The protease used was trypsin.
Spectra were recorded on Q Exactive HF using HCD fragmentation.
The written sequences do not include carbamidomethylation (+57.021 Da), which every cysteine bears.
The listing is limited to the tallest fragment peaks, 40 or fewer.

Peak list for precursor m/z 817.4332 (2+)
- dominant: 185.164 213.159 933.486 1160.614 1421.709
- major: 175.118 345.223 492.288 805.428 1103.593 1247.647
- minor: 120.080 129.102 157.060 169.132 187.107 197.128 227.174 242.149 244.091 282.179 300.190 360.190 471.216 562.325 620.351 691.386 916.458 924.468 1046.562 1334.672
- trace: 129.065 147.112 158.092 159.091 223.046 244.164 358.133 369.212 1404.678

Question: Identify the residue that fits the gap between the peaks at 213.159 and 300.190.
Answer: They sit 87.031 apart, and that matches serine (S) (residue mass 87.032).

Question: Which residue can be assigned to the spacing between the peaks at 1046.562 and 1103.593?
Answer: The step is 57.031; glycine (G) has residue mass 57.021 and matches it.

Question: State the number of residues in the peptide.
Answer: Its length is 16 residues.

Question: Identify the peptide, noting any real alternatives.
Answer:
1. LVSSSGGLQNAQFGIR (prob. 99%)

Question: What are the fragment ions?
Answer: 185.16 (a2), 1421.71 (y14), 1160.61 (y11), 933.49 (y8), 213.16 (b2), 805.43 (y7), 1247.65 (y12), 175.12 (y1), 1103.59 (y10), 492.29 (y4), 345.22 (y3), 691.39 (y6), 620.35 (y5), 1046.56 (y9), 1334.67 (y13), 916.46 (y8-NH3), 300.19 (b3), 242.15 (LQ internal), 187.11 (VS internal), 120.08 (imm. F), 282.18 (b3-H2O), 369.21 (b4-H2O), 158.09 (y1-NH3), 1404.68 (y14-NH3)